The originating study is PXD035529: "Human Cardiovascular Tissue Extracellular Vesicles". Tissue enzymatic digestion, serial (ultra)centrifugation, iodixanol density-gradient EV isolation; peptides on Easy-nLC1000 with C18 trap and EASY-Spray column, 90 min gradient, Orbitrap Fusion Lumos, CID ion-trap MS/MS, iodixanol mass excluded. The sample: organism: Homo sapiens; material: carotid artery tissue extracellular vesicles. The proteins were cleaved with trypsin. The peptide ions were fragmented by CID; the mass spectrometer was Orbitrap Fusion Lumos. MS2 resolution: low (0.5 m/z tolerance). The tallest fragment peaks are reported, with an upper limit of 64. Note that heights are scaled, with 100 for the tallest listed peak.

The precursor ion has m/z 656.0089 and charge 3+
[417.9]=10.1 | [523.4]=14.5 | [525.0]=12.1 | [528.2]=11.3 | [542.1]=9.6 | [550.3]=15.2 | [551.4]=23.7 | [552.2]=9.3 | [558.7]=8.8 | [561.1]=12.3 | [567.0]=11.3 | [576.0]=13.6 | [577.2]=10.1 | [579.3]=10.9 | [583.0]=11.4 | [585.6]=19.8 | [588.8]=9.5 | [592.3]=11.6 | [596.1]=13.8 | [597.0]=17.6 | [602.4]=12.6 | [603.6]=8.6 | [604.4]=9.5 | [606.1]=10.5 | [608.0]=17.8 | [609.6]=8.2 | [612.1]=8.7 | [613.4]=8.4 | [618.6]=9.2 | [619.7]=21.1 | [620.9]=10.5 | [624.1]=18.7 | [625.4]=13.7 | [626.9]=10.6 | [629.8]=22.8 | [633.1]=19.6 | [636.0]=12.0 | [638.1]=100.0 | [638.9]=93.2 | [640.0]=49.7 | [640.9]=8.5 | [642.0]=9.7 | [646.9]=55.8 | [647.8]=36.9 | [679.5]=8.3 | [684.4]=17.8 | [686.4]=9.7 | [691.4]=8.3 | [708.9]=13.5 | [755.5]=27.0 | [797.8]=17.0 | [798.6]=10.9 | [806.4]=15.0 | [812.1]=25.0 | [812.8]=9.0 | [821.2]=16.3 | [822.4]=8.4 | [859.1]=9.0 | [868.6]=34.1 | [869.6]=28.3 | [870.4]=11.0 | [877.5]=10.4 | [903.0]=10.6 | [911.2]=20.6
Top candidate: VILPNFLANGGDGFQM[+31.9898]IK
Chance of being right: 0.40
Peak labels:
551.4  y4
552.2  y4 isotope
585.6  y11^2
642.0  y12^2
755.5  y6
821.2  y15^2
868.6  b8
877.5  y16^2